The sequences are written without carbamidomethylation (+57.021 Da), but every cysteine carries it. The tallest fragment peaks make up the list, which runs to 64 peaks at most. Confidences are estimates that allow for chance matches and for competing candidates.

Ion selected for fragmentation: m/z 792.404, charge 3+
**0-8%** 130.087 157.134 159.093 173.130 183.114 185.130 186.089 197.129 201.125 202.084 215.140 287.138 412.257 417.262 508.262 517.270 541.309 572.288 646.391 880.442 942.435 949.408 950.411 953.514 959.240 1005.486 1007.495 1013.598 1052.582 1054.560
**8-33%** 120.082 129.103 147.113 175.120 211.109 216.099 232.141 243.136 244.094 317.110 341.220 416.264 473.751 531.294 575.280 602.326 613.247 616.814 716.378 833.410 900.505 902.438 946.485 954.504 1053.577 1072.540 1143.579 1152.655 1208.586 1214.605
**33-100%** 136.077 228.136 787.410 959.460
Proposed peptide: VQLAET[+27.9949]YLSQAALGDANADAIGR
Chance of being right: 0.85
Other contenders: another sequence or form, probability 0.15
Modified residues: formylation on T6 | Calculated monoisotopic mass: 2374.1765 Da | Share of listed intensity explained: 67% | Cleavages seen: 18 of 22
Matched peaks:
Imm-Y 136.077
internal-LA-CO 157.134
internal-LS-CO 173.130
y_1 175.120
internal-LS-H2O 183.114
internal-LA 185.130
internal-AN 186.089
internal-LS 201.125
b_2-NH3 211.109
internal-SQ 216.099
b_2 228.136
y_2 232.141
internal-GDA 244.094
internal-SQA 287.138
b_3 341.220
b_4 412.257
y_4 416.264
y_5 531.294
b_5 541.309
y_12 2+ 572.288
y_6 602.326
y_7 716.378
y_8 787.410
b_7 833.410
y_9 902.438
y_10-NH3 942.435
b_8 946.485
y_10 959.460
y_11 1072.540
y_12 1143.579
y_13 1214.605

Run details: The origin of the sample is Arabidopsis thaliana. Enzyme used for proteolysis: trypsin. Acquisition was done on Q Exactive.